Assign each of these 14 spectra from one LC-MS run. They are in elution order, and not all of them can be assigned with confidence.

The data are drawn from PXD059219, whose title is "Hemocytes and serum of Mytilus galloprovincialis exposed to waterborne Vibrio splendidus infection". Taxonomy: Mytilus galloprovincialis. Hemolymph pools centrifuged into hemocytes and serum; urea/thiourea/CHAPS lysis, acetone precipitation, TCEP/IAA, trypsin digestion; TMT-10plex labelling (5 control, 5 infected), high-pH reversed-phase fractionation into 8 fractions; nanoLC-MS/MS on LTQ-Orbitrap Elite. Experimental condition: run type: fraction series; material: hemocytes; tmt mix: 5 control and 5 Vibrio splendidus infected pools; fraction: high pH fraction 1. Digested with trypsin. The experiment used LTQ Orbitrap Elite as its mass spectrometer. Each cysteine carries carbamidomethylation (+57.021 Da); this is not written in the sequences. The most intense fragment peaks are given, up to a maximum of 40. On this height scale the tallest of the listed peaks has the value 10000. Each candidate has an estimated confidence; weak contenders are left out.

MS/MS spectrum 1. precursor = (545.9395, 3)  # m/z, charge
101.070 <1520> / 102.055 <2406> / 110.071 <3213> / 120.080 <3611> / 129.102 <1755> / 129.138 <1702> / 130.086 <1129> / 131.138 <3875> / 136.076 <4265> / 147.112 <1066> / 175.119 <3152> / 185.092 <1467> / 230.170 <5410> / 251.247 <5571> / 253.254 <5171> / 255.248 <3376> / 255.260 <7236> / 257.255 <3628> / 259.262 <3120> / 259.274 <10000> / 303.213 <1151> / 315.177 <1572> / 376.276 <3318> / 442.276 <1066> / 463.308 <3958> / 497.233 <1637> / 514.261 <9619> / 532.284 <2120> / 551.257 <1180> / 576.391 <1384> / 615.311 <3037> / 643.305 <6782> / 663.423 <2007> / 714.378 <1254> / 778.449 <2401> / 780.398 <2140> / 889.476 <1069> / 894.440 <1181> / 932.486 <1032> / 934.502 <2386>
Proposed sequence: RLEDEVNTFNDRK
Confidence in the match: 95%
Assigned peaks: 102.055 [Imm-E], 120.080 [Imm-F], 129.102 [y(1)-H2O], 130.086 [y(1)-NH3], 147.112 [y(1)], 303.213 [y(2)], 497.233 [b(4)-NH3], 514.261 [b(4)], 532.284 [y(4)], 615.311 [a(5)], 643.305 [b(5)], 780.398 [y(6)], 894.440 [y(7)]

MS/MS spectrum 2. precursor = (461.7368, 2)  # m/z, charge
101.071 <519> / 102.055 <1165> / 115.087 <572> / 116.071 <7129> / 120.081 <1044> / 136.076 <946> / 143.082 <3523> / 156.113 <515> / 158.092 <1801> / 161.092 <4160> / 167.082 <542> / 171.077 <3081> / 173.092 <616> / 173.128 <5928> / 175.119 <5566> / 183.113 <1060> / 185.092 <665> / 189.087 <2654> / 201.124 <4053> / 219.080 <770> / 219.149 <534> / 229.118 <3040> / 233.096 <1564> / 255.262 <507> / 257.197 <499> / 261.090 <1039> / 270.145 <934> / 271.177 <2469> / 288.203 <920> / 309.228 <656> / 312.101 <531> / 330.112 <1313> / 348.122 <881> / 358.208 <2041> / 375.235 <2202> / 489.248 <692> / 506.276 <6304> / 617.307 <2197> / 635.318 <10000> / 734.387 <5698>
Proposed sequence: STVEM(+15.99)ALR
Confidence in the match: 90%
Assigned peaks: 102.055 [Imm-E], 158.092 [y(1)-NH3], 161.092 [a(2)], 171.077 [b(2)-H2O], 173.128 [int. TV-CO], 175.119 [y(1)], 183.113 [int. TV-H2O], 189.087 [b(2)], 201.124 [int. TV], 219.080 [int. M(+15.99)A], 229.118 [int. VE], 270.145 [b(3)-H2O], 271.177 [y(2)-NH3], 288.203 [y(2)], 330.112 [int. EM(+15.99)A-H2O], 348.122 [int. EM(+15.99)A], 489.248 [y(4)-NH3], 506.276 [y(4)], 617.307 [y(5)-H2O], 635.318 [y(5)], 734.387 [y(6)]

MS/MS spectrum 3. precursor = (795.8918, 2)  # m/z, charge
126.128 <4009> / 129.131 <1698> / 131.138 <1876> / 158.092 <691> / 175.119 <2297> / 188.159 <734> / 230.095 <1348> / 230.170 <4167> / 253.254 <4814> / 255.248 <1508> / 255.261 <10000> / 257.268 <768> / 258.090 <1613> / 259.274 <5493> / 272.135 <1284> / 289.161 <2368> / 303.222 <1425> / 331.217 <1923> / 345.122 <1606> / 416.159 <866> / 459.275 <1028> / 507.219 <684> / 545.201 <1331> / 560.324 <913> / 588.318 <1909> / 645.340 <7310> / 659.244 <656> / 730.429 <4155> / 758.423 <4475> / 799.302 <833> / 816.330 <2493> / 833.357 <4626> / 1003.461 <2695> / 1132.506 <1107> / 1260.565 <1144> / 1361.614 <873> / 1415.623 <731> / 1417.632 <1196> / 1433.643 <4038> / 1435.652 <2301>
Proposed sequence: none found

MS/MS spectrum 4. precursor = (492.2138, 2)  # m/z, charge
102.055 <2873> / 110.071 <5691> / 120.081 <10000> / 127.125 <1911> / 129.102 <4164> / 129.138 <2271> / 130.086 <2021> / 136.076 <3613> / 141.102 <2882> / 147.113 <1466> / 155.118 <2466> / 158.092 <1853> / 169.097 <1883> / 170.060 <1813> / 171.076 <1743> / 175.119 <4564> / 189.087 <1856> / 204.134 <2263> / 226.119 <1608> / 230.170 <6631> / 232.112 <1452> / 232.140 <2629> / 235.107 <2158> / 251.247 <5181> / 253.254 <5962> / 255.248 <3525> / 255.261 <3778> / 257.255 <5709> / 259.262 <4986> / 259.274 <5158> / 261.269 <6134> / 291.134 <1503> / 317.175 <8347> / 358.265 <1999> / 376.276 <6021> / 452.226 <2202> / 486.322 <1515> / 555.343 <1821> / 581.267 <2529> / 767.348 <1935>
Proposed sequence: ESWENYR
Confidence in the match: 80%
Runners-up: another sequence or form [20%]
Assigned peaks: 102.055 [a(1)], 136.076 [Imm-Y], 158.092 [y(1)-NH3], 175.119 [y(1)], 189.087 [a(2)], 291.134 [y(4)^2+], 452.226 [y(3)], 581.267 [y(4)], 767.348 [y(5)]

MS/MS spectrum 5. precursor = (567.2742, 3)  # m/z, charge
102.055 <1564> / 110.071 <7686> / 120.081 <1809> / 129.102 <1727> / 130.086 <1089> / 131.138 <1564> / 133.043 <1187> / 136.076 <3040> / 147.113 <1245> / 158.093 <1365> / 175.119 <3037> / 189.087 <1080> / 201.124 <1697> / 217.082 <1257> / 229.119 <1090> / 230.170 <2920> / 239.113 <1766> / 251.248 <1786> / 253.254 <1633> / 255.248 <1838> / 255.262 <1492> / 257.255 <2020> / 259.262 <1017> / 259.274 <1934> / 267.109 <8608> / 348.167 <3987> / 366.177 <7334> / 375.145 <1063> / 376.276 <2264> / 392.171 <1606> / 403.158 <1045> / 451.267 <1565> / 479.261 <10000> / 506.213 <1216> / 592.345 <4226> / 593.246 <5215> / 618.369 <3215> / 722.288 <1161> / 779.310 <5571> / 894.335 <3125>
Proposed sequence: no confident match

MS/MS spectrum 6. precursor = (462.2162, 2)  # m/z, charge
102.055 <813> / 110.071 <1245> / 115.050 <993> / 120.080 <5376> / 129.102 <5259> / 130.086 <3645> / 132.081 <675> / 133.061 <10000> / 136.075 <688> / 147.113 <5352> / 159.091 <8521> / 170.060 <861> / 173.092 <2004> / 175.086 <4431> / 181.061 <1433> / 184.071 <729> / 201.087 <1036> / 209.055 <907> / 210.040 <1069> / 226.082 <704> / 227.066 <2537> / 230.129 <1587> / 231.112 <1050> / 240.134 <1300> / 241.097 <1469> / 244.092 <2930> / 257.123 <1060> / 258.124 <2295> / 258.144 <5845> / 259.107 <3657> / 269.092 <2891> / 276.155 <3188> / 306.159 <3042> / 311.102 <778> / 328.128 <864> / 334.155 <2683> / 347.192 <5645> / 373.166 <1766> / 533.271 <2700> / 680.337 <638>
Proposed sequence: DQFWAEK
Confidence in the match: 95%
Assigned peaks: 102.055 [Imm-E], 120.080 [Imm-F], 129.102 [y(1)-H2O], 130.086 [y(1)-NH3], 147.113 [y(1)], 159.091 [Imm-W], 173.092 [int. AE-CO], 201.087 [int. AE], 226.082 [b(2)-H2O], 227.066 [b(2)-NH3], 230.129 [int. WA-CO], 244.092 [b(2)], 258.124 [int. WA], 258.144 [y(2)-H2O], 276.155 [y(2)], 306.159 [int. FW-CO], 334.155 [int. FW], 347.192 [y(3)], 533.271 [y(4)], 680.337 [y(5)]

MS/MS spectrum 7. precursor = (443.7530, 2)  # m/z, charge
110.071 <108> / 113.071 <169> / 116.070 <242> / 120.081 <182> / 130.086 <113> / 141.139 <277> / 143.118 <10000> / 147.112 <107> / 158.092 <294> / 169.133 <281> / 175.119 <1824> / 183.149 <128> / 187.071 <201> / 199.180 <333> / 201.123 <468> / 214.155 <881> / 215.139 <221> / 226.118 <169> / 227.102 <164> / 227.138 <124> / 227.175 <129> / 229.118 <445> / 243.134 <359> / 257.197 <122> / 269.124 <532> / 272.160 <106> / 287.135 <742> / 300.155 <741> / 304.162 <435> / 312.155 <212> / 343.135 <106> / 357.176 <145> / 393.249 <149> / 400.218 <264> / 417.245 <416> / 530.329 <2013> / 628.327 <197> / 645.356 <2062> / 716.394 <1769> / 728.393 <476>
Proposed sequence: QLDLLER
Confidence in the match: 45%
Runners-up: QLDIIER [45%]
Assigned peaks, taking the likeliest candidate: 158.092 [y(1)-NH3], 175.119 [y(1)], 214.155 [a(2)], 287.135 [y(2)-NH3], 304.162 [y(2)], 357.176 [b(3)], 400.218 [y(3)-NH3], 417.245 [y(3)], 530.329 [y(4)], 628.327 [y(5)-NH3], 645.356 [y(5)]

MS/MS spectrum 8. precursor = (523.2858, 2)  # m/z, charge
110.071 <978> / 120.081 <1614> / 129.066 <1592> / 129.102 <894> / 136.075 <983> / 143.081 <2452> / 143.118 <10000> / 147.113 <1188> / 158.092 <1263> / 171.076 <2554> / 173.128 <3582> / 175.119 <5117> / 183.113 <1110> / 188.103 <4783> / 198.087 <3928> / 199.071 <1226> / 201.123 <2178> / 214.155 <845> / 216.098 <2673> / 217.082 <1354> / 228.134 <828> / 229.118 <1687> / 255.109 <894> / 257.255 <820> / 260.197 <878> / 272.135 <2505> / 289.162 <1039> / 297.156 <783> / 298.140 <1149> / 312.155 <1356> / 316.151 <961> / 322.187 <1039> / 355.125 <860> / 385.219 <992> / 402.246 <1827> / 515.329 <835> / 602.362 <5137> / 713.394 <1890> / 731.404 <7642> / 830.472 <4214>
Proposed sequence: NTVESILNR
Confidence in the match: 99%
Assigned peaks: 158.092 [y(1)-NH3], 173.128 [int. TV-CO], 175.119 [y(1)], 183.113 [int. TV-H2O], 188.103 [a(2)], 198.087 [b(2)-H2O], 199.071 [b(2)-NH3], 201.123 [int. TV], 216.098 [b(2)], 217.082 [int. ES], 228.134 [int. LN], 229.118 [int. VE], 272.135 [y(2)-NH3], 289.162 [y(2)], 297.156 [b(3)-H2O], 298.140 [b(3)-NH3], 316.151 [int. VES], 385.219 [y(3)-NH3], 402.246 [y(3)], 515.329 [y(4)], 602.362 [y(5)], 713.394 [y(6)-H2O], 731.404 [y(6)], 830.472 [y(7)]

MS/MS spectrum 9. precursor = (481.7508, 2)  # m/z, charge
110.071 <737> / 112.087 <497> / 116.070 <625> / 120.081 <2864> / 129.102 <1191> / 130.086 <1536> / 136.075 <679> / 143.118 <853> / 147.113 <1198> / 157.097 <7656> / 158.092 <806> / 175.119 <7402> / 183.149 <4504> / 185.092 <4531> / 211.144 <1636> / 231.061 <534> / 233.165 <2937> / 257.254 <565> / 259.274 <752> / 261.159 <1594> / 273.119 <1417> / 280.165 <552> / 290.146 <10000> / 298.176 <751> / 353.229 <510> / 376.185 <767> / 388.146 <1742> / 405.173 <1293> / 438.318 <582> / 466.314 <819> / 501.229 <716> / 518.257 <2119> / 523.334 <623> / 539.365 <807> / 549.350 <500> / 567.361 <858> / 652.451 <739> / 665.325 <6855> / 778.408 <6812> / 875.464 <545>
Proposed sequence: SPLFIDDR
Confidence in the match: 99%
Assigned peaks: 112.087 [Imm-R-NH3], 120.081 [Imm-F], 157.097 [a(2)], 158.092 [y(1)-NH3], 175.119 [y(1)], 183.149 [int. PL-CO], 185.092 [b(2)], 211.144 [int. PL], 231.061 [int. DD], 233.165 [int. LF-CO], 261.159 [int. LF], 273.119 [y(2)-NH3], 280.165 [b(3)-H2O], 290.146 [y(2)], 298.176 [b(3)], 376.185 [int. FID], 388.146 [y(3)-NH3], 405.173 [y(3)], 501.229 [y(4)-NH3], 518.257 [y(4)], 665.325 [y(5)], 778.408 [y(6)], 875.464 [y(7)]

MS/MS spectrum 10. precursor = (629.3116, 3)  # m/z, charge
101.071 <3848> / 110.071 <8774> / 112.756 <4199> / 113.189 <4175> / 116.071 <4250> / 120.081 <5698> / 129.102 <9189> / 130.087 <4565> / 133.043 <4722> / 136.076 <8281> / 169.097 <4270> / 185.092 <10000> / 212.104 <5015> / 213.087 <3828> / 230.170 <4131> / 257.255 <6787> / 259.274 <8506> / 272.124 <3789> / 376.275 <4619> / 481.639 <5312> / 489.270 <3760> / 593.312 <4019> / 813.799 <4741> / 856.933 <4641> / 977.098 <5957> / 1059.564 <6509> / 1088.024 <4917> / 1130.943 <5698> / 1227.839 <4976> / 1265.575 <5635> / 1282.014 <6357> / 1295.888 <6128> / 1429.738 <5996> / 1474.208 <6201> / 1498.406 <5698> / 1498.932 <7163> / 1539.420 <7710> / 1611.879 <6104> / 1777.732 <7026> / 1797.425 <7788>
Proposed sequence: no peptide assigned

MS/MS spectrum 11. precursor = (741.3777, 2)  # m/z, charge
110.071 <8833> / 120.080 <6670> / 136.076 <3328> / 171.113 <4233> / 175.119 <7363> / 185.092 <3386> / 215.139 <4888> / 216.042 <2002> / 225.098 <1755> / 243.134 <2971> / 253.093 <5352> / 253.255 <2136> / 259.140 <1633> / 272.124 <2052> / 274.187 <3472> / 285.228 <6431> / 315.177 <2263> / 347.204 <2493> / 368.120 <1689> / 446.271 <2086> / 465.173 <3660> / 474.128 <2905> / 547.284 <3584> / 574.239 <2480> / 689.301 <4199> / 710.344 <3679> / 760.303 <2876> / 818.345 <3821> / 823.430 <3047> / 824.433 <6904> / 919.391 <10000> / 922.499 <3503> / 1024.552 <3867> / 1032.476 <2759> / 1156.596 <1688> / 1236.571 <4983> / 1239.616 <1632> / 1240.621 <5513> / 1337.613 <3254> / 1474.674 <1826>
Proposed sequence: LEDTTVLYGSEVR
Confidence in the match: 99%
Assigned peaks: 136.076 [Imm-Y], 175.119 [y(1)], 215.139 [a(2)], 243.134 [b(2)], 274.187 [y(2)], 547.284 [y(5)], 710.344 [y(6)], 823.430 [y(7)], 922.499 [y(8)], 1239.616 [y(11)]

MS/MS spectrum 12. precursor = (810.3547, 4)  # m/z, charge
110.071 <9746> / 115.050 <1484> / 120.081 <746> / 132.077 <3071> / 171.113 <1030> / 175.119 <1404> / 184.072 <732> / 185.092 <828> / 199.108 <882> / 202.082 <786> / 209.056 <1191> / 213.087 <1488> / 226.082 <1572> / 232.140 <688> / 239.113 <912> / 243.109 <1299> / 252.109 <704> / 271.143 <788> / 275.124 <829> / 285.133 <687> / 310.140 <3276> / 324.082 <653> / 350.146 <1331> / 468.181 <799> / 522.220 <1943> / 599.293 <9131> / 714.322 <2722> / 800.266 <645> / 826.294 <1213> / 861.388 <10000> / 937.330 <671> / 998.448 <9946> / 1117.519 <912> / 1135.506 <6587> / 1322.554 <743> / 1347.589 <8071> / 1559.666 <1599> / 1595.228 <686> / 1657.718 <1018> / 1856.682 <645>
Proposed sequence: NQDNEDTHNINSVTPPDPDHHFDGYFGR
Confidence in the match: 90%
Assigned peaks: 110.071 [Imm-H], 120.081 [Imm-F], 171.113 [int. TP-CO], 175.119 [y(1)], 184.072 [int. NS-H2O], 185.092 [int. PD-CO], 199.108 [int. TP], 202.082 [int. NS], 213.087 [int. PD], 226.082 [b(2)-NH3], 232.140 [y(2)], 239.113 [int. TH], 243.109 [b(2)], 252.109 [int. HN], 275.124 [int. HH], 285.133 [int. HF], 310.140 [int. PPD], 350.146 [int. PDH], 468.181 [int. DTHN], 522.220 [int. PPDPD], 599.293 [y(5)], 714.322 [y(6)], 800.266 [b(7)-NH3], 861.388 [y(7)], 937.330 [b(8)-NH3], 998.448 [y(8)], 1135.506 [y(9)], 1347.589 [y(11)], 1559.666 [y(13)]

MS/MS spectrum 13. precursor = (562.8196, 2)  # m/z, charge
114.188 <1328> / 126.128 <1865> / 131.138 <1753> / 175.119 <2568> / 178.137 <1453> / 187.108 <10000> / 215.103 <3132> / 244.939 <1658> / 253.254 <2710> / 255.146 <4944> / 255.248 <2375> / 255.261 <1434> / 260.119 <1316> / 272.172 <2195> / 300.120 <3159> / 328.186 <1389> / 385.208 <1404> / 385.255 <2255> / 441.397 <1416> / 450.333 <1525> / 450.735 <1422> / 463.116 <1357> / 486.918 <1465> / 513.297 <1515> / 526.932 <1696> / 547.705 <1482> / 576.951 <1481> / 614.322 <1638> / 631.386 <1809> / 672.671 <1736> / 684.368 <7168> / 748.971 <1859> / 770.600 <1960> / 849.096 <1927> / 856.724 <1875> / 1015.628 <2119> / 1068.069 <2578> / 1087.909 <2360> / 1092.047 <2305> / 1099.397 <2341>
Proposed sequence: DVIIPSDLPR
Confidence in the match: 85%
Runners-up: another sequence or form [15%]
Assigned peaks: 175.119 [y(1)], 187.108 [a(2)], 215.103 [b(2)], 255.146 [y(2)-NH3], 272.172 [y(2)], 300.120 [int. PSD], 328.186 [b(3)], 385.255 [y(3)], 684.368 [y(6)]

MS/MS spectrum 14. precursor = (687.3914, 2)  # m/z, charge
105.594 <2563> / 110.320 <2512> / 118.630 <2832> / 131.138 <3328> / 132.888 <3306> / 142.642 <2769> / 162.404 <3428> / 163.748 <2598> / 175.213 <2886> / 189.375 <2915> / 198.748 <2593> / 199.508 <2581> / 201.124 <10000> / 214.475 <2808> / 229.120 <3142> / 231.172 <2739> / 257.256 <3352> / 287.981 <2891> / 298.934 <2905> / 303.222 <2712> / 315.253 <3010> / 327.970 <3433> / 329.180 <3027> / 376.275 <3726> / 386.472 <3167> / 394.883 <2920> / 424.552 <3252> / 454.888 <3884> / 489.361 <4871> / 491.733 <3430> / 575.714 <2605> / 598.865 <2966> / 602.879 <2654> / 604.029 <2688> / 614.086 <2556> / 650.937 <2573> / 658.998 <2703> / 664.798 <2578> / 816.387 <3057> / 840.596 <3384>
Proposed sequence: not identified